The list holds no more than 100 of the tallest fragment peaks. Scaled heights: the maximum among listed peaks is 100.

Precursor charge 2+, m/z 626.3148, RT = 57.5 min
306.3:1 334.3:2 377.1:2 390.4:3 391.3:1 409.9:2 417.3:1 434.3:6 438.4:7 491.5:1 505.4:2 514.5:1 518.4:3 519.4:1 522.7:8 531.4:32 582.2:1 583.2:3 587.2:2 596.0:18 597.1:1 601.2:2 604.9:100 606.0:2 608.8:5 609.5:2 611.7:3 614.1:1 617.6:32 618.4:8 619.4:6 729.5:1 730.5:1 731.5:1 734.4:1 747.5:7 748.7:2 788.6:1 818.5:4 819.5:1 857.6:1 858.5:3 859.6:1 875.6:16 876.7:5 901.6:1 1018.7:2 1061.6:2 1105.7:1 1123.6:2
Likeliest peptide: [Carbamyl]-FWGAQTQRSK - probable
Chemical formula: C55H82N18O16
Theoretical neutral mass: 1250.6156 Da
Mass error: -0.5 ppm
Cleavages seen: 7 of 9
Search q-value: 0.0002
Organism: Bacillus subtilis
Order not shown by the fragments: Q5-T6, S9-K10
Identified fragments:
y3 390.4
b3 434.3
y8²⁺ 438.4
y4 518.4
y4 M+1 519.4
y9-H2O²⁺ 522.7
y9²⁺ 531.4
precursor-H2O²⁺ 617.6
y6 747.5
y6 M+1 748.7
y7 818.5
y7 M+1 819.5
y8-NH3 858.5
y8-NH3 M+1 859.6
y8 875.6
y8 M+1 876.7
b8 1018.7
y9 1061.6

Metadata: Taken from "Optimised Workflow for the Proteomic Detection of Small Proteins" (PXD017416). The sample analysed here came from Bacillus subtilis subsp. subtilis str. 168. Conditions of this sample: strain: 168 trp+; material: cells; extract: Lys-C digest; method: LTQ Orbitrap Elite, CID. Fragment ions were generated by CID. The fragment scans are low resolution (about ±0.5 m/z).